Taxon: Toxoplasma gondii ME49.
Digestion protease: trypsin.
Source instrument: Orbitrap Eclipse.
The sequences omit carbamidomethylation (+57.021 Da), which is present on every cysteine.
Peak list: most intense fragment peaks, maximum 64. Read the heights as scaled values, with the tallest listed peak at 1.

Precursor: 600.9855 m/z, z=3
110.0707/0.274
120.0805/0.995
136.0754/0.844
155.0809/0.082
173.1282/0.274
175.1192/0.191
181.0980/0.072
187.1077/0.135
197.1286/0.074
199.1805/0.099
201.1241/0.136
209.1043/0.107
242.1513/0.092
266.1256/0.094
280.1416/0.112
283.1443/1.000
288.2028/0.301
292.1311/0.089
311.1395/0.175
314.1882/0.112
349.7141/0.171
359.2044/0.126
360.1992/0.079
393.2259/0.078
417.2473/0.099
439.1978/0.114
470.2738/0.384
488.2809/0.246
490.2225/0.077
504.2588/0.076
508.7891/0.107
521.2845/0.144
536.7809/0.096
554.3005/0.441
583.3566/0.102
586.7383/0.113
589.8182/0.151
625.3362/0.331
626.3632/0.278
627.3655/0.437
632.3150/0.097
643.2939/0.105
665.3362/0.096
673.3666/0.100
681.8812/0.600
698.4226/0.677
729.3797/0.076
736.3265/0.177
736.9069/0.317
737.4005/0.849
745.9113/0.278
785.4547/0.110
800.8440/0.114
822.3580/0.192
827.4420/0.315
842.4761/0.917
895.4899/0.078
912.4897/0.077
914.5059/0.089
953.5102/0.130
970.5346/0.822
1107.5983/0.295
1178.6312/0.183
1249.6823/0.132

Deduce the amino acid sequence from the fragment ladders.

At charge 3+, a precursor m/z of 600.9855 gives a neutral mass of 1799.935 Da.

y series read C-terminus first; origin at water plus a proton (19.018):
y1 175.1192: +156.1014 = R
y2 288.2028: +113.0836 = L/I
y3 417.2473: +129.0445 = E
y4 488.2809: +71.0336 = A
y6 698.4226: +210.1417 = maybe L/I + P; order not shown
y7 785.4547: +87.0321 = S
y8 842.4761: +57.0214 = G
y9 970.5346: +128.0585 = Q
y10 1107.5983: +137.0637 = H
y11 1178.6312: +71.0329 = A
Beyond the last y ion, up to the whole peptide (MH+): 622.31 = residues left unassigned

The b series goes from the N-terminus, and its starting value is a proton (1.007):
b2 311.1395: +310.1322 = maybe F + Y; order not shown
b3 439.1978: +128.0583 = Q

The complement of y 1178.6312 lies 184.12 from b 439.1978: maybe A + L/I; order not shown

That gives [310.1322]Q[184.12]AHQGS[210.1417]AELR; these steps do not settle the rest. L = Leu or Ile.

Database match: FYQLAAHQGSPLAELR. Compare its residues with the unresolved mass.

FY accounts for the 310.1322 gap (calc. 310.132).
LA accounts for the 184.12 gap (calc. 184.121).
PL accounts for the 210.1417 gap (calc. 210.137).
The peptide's calculated mass is 1799.932 Da.

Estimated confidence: 99%
Peak labels:
| m/z | ion |
|---|---|
| 110.0707 | H immonium |
| 120.0805 | F immonium |
| 136.0754 | Y immonium |
| 175.1192 | y1 |
| 209.1043 | int. AH |
| 242.1513 | int. QL |
| 266.1256 | int. HQ |
| 280.1416 | int. AAH |
| 283.1443 | a2 |
| 288.2028 | y2 |
| 292.1311 | int. YQ |
| 311.1395 | b2 |
| 349.7141 | y6^2+ |
| 393.2259 | y7^2+ |
| 417.2473 | y3 |
| 439.1978 | b3 |
| 470.2738 | y4-H2O |
| 488.2809 | y4 |
| 554.3005 | y10^2+ |
| 583.3566 | y5-H2O |
| 589.8182 | y11^2+ |
| 625.3362 | y12^2+ |
| 673.3666 | y13-NH3^2+ |
| 681.8812 | y13^2+ |
| 698.4226 | y6 |
| 736.9069 | y14-H2O^2+ |
| 737.4005 | y14-NH3^2+ |
| 745.9113 | y14^2+ |
| 785.4547 | y7 |
| 827.4420 | y15^2+ |
| 842.4761 | y8 |
| 953.5102 | y9-NH3 |
| 970.5346 | y9 |
| 1107.5983 | y10 |
| 1178.6312 | y11 |